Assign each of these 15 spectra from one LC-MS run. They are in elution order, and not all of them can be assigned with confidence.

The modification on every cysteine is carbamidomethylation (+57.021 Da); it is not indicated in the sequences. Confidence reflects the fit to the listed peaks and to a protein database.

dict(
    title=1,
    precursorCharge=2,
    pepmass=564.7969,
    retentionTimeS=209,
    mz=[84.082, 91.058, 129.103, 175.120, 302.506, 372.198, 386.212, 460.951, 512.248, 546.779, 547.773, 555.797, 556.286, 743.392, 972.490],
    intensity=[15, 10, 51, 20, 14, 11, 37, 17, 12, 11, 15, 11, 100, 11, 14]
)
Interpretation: AGKENSRPNR (60%)
Ion assignments:
556.286: precursor-17^2+
386.212: y(3)
175.120: y(1)
84.082: immonium K-17
743.392: b(7)
555.797: precursor-18^2+
372.198: b(7)^2+

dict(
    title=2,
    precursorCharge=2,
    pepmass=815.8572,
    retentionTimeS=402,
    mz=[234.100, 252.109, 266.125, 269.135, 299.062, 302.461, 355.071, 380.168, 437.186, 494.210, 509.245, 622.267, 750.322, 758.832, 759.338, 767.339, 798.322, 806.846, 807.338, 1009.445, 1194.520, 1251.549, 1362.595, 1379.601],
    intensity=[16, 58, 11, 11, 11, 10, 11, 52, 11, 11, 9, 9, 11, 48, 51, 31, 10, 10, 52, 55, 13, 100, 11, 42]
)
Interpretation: GGHQGGQGGQGGGSGYGGR (90%)
PTMs: none; Molecular formula: C63H95N27O25; Order not fixed by the main ion series: G8-Q10, G11-S14, G15-R19
Ion assignments:
1251.549: y(15)
252.109: b(3)
1009.445: y(12)
807.338: precursor-17^2+
380.168: b(4)
759.338: y(17)^2+ isotope
758.832: y(17)^2+
1379.601: y(16)
767.339: y(9)
234.100: b(3)-18
1194.520: y(14)
494.210: b(6)
437.186: b(5)
266.125: internal HQ
750.322: y(9)-17
806.846: precursor-18^2+
509.245: y(5)
622.267: b(7)

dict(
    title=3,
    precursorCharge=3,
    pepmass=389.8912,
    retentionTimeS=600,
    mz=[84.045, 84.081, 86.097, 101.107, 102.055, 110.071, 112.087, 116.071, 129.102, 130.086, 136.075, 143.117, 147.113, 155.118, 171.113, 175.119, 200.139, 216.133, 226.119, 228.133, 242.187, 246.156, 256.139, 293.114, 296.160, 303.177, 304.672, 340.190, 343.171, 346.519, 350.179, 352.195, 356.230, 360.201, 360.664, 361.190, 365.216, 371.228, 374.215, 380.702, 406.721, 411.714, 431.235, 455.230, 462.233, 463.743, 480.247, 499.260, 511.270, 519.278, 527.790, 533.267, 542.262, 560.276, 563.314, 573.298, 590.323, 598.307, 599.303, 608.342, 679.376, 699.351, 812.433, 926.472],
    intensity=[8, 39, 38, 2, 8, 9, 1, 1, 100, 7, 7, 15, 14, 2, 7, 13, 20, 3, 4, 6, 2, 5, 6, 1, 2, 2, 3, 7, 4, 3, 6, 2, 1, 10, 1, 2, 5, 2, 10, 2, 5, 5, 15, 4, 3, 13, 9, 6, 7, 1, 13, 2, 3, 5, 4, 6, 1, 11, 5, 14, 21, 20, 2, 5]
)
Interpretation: IKNLTSHAQR (99%)
PTMs: none; Molecular formula: C49H86N18O15; Order not fixed by the main ion series: none
Ion assignments:
84.081: immonium K-17
86.097: immonium L/I
699.351: y(6)
527.790: y(9)^2+
463.743: y(8)^2+
175.119: y(1)
598.307: y(5)
374.215: y(3)
110.071: immonium H
84.045: immonium Q-17
511.270: y(4)
350.179: y(6)^2+
256.139: y(4)^2+
406.721: y(7)^2+
926.472: y(8)
455.230: y(8)-17^2+
812.433: y(7)
101.107: immonium K
303.177: y(2)
242.187: b(2)
352.195: y(9)^3+
519.278: y(9)-17^2+
356.230: b(3)
112.087: immonium R-17
Another precursor seems to contribute: VAKDFAK [z=2] - y(1) 147.113, b(2) 171.113, y(3) 365.216, y(4) 480.247, y(5) 608.342, y(6) 679.376

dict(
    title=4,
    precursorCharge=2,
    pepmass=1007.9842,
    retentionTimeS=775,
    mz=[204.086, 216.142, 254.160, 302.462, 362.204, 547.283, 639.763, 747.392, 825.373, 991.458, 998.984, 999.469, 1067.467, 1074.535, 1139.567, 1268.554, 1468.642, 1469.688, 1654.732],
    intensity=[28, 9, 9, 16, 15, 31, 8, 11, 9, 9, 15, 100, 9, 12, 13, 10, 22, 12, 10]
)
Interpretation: RPEENAQQNSNSLGQSQK (90%)
PTMs: none; Molecular formula: C79H131N29O33; Order not fixed by the main ion series: R1-P2, E3-Q7, Q8-N9, S10-N11, S12-L13, G14-Q15, S16-K18
Ion assignments:
999.469: precursor-17^2+
547.283: y(5)
1468.642: b(13)
998.984: precursor-18^2+
362.204: y(3)
747.392: y(7)
1268.554: b(11)
1067.467: b(9)
825.373: b(7)
254.160: b(2)

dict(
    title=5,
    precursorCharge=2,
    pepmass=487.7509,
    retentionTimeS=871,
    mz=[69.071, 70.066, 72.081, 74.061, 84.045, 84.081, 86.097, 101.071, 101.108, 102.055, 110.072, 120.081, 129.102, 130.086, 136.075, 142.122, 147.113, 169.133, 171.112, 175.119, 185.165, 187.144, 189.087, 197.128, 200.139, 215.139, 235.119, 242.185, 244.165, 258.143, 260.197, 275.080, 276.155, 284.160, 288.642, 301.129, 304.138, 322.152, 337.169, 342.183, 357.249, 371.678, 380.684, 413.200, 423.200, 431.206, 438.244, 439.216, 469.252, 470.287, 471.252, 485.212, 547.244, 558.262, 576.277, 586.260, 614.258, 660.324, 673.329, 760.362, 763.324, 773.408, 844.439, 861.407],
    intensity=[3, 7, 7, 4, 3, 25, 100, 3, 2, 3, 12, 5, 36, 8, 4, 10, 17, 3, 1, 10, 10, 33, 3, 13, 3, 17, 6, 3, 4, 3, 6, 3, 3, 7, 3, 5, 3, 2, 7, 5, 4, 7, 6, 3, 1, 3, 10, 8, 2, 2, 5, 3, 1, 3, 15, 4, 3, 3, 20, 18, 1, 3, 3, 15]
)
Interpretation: ITSPHYEK (99%)
PTMs: none; Molecular formula: C44H67N11O14; Order not fixed by the main ion series: none
Ion assignments:
86.097: immonium L/I
129.102: y(1)-18
187.144: a(2)
84.081: immonium K-17
673.329: y(5)
760.362: y(6)
215.139: b(2)
147.113: y(1)
576.277: y(4)
861.407: y(7)
197.128: b(2)-18
110.072: immonium H
439.216: y(3)
130.086: y(1)-17
371.678: y(6)-18^2+
284.160: b(3)-18
337.169: y(5)^2+
70.066: immonium P
380.684: y(6)^2+
235.119: internal PH
301.129: internal HY
136.075: immonium Y
74.061: immonium T
431.206: y(7)^2+
304.138: internal SPH-18
258.143: y(2)-18
102.055: immonium E
288.642: y(4)^2+
485.212: internal SPHY
276.155: y(2)
558.262: y(4)-18
84.045: immonium E-18
189.087: internal TS
101.108: immonium K
322.152: internal SPH
423.200: internal TSPH

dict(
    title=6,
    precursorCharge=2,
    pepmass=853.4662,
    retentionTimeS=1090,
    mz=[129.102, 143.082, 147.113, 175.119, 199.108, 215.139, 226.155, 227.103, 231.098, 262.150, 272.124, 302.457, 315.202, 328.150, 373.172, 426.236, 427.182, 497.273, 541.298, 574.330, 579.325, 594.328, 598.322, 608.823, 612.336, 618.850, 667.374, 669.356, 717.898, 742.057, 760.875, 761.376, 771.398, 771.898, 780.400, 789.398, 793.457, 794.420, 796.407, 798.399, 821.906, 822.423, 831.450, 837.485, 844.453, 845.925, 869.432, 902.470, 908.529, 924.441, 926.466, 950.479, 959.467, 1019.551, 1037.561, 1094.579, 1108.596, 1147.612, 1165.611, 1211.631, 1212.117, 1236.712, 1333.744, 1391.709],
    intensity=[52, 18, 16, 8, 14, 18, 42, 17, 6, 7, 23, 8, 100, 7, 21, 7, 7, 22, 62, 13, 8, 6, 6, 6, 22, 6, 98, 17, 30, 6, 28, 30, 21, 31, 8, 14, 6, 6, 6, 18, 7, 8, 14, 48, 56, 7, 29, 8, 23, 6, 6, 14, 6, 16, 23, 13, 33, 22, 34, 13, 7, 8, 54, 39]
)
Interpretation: AAETPKAEAPKAPEPAK (90%)
PTMs: none; Molecular formula: C75H124N20O25; Order not fixed by the main ion series: P10-K11, P13-E14, P15-A16
Ion assignments:
315.202: y(3)
667.374: y(13)^2+
541.298: y(5)
844.453: precursor-18^2+
1333.744: y(13)
129.102: y(1)-18
837.485: y(8)
226.155: internal PK
1391.709: b(14)
1165.611: b(12)
1108.596: y(11)
771.898: b(16)-17^2+
717.898: y(14)^2+
869.432: b(9)
272.124: b(3)
1037.561: y(10)
908.529: y(9)
497.273: internal PKAEA
612.336: y(6)
1147.612: b(12)-18
771.398: b(16)-18^2+
373.172: b(4)
798.399: b(8)
143.082: b(2)
669.356: b(7)
227.103: internal PE
147.113: y(1)
1019.551: y(10)-18
199.108: internal TP
1094.579: b(11)
780.400: b(16)^2+
1236.712: y(12)
426.236: y(4)-18
328.150: internal ETP
231.098: internal ET
594.328: y(6)-18
618.850: y(12)^2+
598.322: b(6)

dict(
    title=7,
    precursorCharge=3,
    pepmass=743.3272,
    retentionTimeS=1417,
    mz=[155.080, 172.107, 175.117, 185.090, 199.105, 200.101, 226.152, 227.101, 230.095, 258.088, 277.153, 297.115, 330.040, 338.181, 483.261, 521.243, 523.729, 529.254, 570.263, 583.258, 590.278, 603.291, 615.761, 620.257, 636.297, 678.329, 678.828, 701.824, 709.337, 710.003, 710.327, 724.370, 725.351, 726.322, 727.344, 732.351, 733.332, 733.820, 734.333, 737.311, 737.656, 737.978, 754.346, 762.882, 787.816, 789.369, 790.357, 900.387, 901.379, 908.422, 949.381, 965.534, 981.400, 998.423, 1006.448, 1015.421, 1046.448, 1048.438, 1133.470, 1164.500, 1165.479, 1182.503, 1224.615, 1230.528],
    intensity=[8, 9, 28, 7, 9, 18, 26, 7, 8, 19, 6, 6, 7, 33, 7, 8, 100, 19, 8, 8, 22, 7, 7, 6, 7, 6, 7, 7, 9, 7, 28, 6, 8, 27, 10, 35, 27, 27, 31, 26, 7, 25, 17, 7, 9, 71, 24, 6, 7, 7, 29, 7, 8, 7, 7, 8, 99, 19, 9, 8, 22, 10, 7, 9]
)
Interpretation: QADNPKPCSPSPCGPNSVCR (99%)
PTMs: only the fixed ones; Molecular formula: C88H142N30O32S3; Order not fixed by the main ion series: Q1-A2, D3-N4, P5-K6, P7-S9, P15-N16, S17-C19
Ion assignments:
523.729: y(9)^2+
1046.448: y(9)
789.369: y(7)
732.351: y(6)
734.333: b(7)-17
949.381: y(8)
175.117: y(1)
737.311: precursor-18^3+
226.152: internal PK
1165.479: b(11)-17
258.088: internal PC
200.101: b(2)
1182.503: b(11)
172.107: a(2)
1133.470: y(10)
1230.528: y(11)
787.816: y(14)^2+
230.095: internal PC-28
155.080: internal GP
981.400: b(9)-17
1164.500: b(11)-18
570.263: internal PKPCS
583.258: b(11)-17^2+
521.243: y(4)
615.761: y(11)^2+
636.297: b(6)-18
737.656: precursor-17^3+
998.423: b(9)
185.090: internal SP
900.387: y(16)^2+
297.115: b(3)-18

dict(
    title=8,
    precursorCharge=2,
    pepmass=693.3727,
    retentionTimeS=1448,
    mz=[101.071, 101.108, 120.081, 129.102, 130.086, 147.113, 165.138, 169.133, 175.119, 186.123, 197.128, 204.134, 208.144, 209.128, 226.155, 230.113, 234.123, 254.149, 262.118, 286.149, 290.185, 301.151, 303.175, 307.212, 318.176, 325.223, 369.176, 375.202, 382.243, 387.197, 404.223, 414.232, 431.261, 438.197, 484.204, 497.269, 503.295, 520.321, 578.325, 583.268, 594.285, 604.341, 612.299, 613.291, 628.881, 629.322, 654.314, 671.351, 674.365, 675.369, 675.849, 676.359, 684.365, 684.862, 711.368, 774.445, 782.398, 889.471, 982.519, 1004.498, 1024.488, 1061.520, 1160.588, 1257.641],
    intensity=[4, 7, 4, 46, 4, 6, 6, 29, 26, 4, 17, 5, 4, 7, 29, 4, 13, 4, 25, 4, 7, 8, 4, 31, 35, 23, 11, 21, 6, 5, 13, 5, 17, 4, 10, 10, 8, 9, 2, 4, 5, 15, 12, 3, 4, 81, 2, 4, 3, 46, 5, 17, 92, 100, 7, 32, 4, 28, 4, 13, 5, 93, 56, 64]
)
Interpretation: KPVGDDVATVTQR (99%)
PTMs: none; Molecular formula: C58H100N18O21; Order not fixed by the main ion series: none
Ion assignments:
684.862: precursor-17^2+
1061.520: y(10)
684.365: precursor-18^2+
629.322: y(12)^2+
1257.641: y(12)
1160.588: y(11)
675.369: y(6)
774.445: y(7)
307.212: b(3)-18
169.133: internal PV-28
226.155: b(2)
889.471: y(8)
175.119: y(1)
325.223: b(3)
197.128: internal PV
604.341: y(5)
1004.498: y(9)
404.223: y(3)
612.299: b(6)
369.176: internal PVGD
497.269: b(5)
484.204: internal PVGDD
503.295: y(4)
209.128: b(2)-17
711.368: b(7)
101.108: a(1)
382.243: b(4)
387.197: y(3)-17
594.285: b(6)-18
254.149: internal PVG
303.175: y(2)
782.398: b(8)
286.149: y(2)-17
208.144: b(2)-18
982.519: b(10)
101.071: immonium Q
583.268: internal PVGDDV
230.113: internal TQ

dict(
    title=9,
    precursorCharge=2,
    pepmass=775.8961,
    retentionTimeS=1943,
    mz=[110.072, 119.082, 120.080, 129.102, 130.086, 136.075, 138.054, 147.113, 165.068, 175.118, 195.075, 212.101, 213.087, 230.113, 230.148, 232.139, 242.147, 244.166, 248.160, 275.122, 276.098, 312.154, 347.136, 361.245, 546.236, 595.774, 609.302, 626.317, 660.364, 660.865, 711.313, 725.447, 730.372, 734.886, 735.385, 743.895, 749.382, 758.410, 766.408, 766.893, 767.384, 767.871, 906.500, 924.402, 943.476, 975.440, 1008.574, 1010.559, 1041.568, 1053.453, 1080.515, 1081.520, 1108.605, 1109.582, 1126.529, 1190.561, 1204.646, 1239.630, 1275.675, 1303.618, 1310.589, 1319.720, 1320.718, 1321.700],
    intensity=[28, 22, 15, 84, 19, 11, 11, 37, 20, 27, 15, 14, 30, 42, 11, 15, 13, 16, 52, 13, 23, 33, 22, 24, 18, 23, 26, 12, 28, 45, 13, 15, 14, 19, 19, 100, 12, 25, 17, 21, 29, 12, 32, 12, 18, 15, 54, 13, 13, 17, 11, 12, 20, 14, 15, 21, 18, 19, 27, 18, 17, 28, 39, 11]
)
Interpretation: M(+15.99)QAYCRPPAVLTK (99%)
PTMs: oxidation on M1; Molecular formula: C67H111N19O19S2; Order not fixed by the main ion series: M1-Q2, C5-R6, P7-A9
Ion assignments:
743.895: precursor-64^2+
129.102: y(1)-18
248.160: y(2)
147.113: y(1)
767.384: precursor-17^2+
1275.675: y(11)
361.245: y(3)
276.098: b(2)
595.774: b(10)^2+
347.136: b(3)
1190.561: b(10)
766.893: precursor-18^2+
130.086: y(1)-17
1204.646: y(10)
546.236: b(9)^2+
1303.618: b(11)
725.447: y(7)
212.101: b(2)-64
1041.568: y(9)
136.075: immonium Y
230.148: y(2)-18

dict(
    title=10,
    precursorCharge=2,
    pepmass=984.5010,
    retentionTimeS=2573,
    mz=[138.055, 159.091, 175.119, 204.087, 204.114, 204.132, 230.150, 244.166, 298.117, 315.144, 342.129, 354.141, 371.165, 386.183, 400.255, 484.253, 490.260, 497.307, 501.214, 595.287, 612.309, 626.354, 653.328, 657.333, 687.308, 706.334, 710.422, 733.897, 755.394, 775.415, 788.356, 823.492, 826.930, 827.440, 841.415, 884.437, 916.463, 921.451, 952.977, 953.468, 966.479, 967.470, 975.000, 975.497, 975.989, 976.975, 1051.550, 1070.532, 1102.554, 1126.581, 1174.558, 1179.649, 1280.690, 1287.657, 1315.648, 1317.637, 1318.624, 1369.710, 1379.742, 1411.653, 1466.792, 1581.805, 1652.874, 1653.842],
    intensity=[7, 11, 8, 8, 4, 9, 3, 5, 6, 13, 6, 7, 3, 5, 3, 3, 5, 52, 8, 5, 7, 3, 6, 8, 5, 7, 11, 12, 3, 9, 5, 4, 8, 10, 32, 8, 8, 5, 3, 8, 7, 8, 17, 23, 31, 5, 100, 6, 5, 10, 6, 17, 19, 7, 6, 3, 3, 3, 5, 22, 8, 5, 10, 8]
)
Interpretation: WQADSVTKPLPSPSPNSR picked at isotope +1 (90%)
PTMs: none; Molecular formula: C86H135N25O28; Order not fixed by the main ion series: W1-Q2, P9-L10, P11-S12, P13-S17
Ion assignments:
1051.550: y(10)
841.415: y(8)
975.497: precursor-17^2+
1280.690: y(12)
975.000: precursor-18^2+
1179.649: y(11)
315.144: b(2)
733.897: y(14)^2+
159.091: immonium W
1126.581: b(10)
1652.874: y(16)
916.463: b(8)
826.930: y(16)^2+
657.333: y(6)
175.119: y(1)
501.214: b(4)
1466.792: y(14)
298.117: b(2)-17
1581.805: y(15)
788.356: b(7)
687.308: b(6)
386.183: b(3)
1379.742: y(13)
230.150: internal TK

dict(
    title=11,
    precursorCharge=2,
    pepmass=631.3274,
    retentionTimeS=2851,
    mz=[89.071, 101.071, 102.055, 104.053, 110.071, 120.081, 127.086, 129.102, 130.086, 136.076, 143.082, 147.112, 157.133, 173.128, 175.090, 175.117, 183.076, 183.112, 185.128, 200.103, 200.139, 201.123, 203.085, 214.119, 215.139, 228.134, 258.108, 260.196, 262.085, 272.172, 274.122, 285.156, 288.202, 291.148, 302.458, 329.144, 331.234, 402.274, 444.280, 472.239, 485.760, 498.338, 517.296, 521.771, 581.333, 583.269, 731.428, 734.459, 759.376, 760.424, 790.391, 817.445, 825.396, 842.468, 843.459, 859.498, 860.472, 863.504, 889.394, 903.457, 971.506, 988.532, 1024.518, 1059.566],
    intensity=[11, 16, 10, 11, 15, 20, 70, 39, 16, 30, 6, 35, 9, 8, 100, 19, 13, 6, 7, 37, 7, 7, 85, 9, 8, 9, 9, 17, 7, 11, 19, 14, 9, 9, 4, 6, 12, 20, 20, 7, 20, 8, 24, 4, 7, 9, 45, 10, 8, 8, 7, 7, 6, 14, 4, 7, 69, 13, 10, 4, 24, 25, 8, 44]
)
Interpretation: AMAQETIDAAIK (99%)
PTMs: none; Molecular formula: C53H92N14O19S; Order not fixed by the main ion series: A1-M2, T6-I7
Ion assignments:
175.090: a(2)
203.085: b(2)
860.472: y(8)
731.428: y(7)
1059.566: y(10)
129.102: y(1)-18
200.103: internal AQ
147.112: y(1)
988.532: y(9)
517.296: y(5)
971.506: y(9)-17
402.274: y(4)
485.760: y(9)-18^2+
274.122: b(3)
260.196: y(2)
130.086: y(1)-17
101.071: immonium Q
842.468: y(8)-18
331.234: y(3)
104.053: immonium M
102.055: immonium E
157.133: internal AI-28
258.108: internal QE
215.139: internal TI
185.128: internal AI
472.239: internal QETI
143.082: internal AA
329.144: internal AQE
521.771: y(10)-17^2+

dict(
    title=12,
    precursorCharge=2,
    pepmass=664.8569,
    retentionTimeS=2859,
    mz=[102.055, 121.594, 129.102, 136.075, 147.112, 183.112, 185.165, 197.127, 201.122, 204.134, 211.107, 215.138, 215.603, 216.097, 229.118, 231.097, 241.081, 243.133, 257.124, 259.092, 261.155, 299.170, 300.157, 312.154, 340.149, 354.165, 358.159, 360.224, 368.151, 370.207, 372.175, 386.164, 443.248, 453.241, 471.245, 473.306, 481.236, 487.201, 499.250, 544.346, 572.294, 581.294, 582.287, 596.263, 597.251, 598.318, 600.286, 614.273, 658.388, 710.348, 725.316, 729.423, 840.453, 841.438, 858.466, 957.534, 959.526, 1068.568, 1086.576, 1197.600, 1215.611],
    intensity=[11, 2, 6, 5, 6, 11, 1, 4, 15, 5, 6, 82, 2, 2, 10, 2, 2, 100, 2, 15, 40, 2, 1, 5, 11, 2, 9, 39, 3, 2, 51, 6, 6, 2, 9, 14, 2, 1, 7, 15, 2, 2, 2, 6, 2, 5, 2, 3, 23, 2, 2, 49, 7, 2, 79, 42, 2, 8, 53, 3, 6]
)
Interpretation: LEEVEANAIVGGK (99%)
PTMs: none; Molecular formula: C57H97N15O21; Order not fixed by the main ion series: none
Ion assignments:
243.133: b(2)
215.138: a(2)
858.466: y(9)
1086.576: y(11)
372.175: b(3)
729.423: y(8)
957.534: y(10)
261.155: y(3)
360.224: y(4)
658.388: y(7)
259.092: internal EE
201.122: internal EV-28
544.346: y(6)
473.306: y(5)
340.149: internal EEV-18
102.055: immonium E
229.118: internal EV
358.159: internal EEV
471.245: b(4)
840.453: y(9)-18
147.112: y(1)
386.164: internal EANA
443.248: a(4)
1215.611: y(12)
129.102: y(1)-18
211.107: internal EV-18
204.134: y(2)
1197.600: y(12)-18
257.124: internal ANA
231.097: internal EE-28
841.438: y(9)-17
241.081: internal EE-18
299.170: internal NAI
354.165: b(3)-18
370.207: internal ANAI
600.286: b(5)
572.294: a(5)
300.157: internal VEA
487.201: internal EEVE

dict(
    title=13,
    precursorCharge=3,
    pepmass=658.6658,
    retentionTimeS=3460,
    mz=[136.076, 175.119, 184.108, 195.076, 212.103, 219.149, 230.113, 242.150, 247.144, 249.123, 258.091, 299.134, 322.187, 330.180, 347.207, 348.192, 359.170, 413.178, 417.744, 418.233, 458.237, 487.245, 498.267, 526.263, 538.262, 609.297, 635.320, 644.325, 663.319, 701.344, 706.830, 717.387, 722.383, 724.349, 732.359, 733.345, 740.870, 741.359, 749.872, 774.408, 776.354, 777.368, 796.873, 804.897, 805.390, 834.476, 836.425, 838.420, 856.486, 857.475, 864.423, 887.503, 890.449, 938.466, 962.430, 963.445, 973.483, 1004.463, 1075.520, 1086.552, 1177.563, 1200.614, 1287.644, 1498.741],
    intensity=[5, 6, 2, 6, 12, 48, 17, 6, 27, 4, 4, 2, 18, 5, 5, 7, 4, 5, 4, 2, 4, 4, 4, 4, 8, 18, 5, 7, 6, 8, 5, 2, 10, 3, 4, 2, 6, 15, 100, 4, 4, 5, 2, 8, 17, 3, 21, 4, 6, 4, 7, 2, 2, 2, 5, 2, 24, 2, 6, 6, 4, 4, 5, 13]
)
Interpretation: VFTQPNSNLHNIASEFR (99%)
PTMs: none; Molecular formula: C87H132N26O27; Order not fixed by the main ion series: V1-F2, N8-L9, S14-E15
Ion assignments:
749.872: y(13)^2+
219.149: a(2)
247.144: b(2)
973.483: y(8)
836.425: y(7)
322.187: y(2)
609.297: y(5)
805.390: y(14)-17^2+
230.113: internal TQ
741.359: y(13)-17^2+
1498.741: y(13)
212.103: internal PN
722.383: y(6)
804.897: y(14)-18^2+
538.262: y(4)
701.344: y(12)^2+
348.192: b(3)
864.423: y(15)^2+
644.325: y(11)^2+
663.319: internal PNSNLH
740.870: y(13)-18^2+
175.119: y(1)
1287.644: y(11)
330.180: b(3)-18
413.178: internal PNSN
635.320: y(11)-18^2+
1200.614: y(10)
526.263: internal PNSNL
487.245: y(8)^2+
458.237: b(4)-18
249.123: internal FT
299.134: internal PNS
184.108: internal PN-28

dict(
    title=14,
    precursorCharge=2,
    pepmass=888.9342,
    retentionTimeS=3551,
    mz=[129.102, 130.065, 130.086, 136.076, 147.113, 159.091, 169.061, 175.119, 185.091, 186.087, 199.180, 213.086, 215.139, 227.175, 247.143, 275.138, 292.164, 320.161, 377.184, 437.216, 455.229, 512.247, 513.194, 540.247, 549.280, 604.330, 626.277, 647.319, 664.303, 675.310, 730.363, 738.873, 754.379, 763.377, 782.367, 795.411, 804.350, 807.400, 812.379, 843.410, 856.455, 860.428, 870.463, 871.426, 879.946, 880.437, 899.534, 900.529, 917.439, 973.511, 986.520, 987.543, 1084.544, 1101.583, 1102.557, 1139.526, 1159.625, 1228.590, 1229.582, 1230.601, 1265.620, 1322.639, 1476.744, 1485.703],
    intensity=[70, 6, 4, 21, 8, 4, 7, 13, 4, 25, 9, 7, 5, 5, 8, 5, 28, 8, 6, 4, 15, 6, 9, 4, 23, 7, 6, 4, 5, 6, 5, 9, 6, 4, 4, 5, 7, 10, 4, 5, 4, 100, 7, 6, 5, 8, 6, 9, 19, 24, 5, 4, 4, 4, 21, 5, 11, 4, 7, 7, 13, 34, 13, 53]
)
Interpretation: YKYGYEIPVDTLCR (99%)
PTMs: only the fixed ones; Molecular formula: C81H121N19O24S; Order not fixed by the main ion series: T11-C13
Ion assignments:
860.428: y(7)
1485.703: y(12)
1322.639: y(11)
292.164: b(2)
973.511: y(8)
549.280: y(4)
1102.557: y(9)
136.076: immonium Y
917.439: b(7)
455.229: b(3)
175.119: y(1)
1265.620: y(10)
807.400: y(13)^2+
513.194: internal YGYE
804.350: b(6)
512.247: b(4)
675.310: b(5)
275.138: b(2)-17
843.410: y(7)-17
215.139: internal TL
664.303: y(5)
763.377: y(6)
647.319: a(5)
1084.544: y(9)-18
1228.590: b(10)
437.216: b(3)-18

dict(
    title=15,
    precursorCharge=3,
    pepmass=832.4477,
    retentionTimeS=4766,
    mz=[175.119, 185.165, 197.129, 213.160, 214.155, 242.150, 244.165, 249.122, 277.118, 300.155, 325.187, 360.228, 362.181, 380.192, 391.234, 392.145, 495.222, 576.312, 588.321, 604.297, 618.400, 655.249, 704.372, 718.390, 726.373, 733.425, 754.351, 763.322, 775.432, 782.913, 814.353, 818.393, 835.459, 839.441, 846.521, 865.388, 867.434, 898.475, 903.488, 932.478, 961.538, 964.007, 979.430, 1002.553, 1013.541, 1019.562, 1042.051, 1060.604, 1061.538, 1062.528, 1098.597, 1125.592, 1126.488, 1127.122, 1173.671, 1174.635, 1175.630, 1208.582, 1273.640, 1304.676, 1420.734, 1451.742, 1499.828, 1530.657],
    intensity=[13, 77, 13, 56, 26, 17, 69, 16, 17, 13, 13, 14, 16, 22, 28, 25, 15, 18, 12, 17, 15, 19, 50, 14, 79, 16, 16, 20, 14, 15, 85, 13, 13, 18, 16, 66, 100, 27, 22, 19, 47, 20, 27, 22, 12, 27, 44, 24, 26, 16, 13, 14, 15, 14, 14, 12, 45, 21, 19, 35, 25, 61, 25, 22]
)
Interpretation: EGLLGVQEPLRELYPEQGALGAR (90%)
PTMs: none; Molecular formula: C110H179N31O35; Order not fixed by the main ion series: E1-L3, Q7-E8, P9-E12, P15-G21
Ion assignments:
1042.051: y(19)^2+
1304.676: b(12)-17
898.475: y(9)
1061.538: y(10)
964.007: y(17)^2+
839.441: b(15)-17^2+
1125.592: b(21)^2+
175.119: y(1)
835.459: y(15)^2+
300.155: b(3)
1098.597: y(20)^2+
1174.635: y(11)
1013.541: y(18)^2+
588.321: b(11)-17^2+

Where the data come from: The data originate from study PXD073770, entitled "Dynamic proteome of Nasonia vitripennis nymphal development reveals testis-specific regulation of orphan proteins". Biological source: Nasonia vitripennis. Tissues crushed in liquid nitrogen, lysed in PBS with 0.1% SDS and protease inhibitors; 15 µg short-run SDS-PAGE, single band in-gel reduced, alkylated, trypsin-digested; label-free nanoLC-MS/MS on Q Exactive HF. The proteins underwent trypsin digestion. Acquired on Q Exactive HF.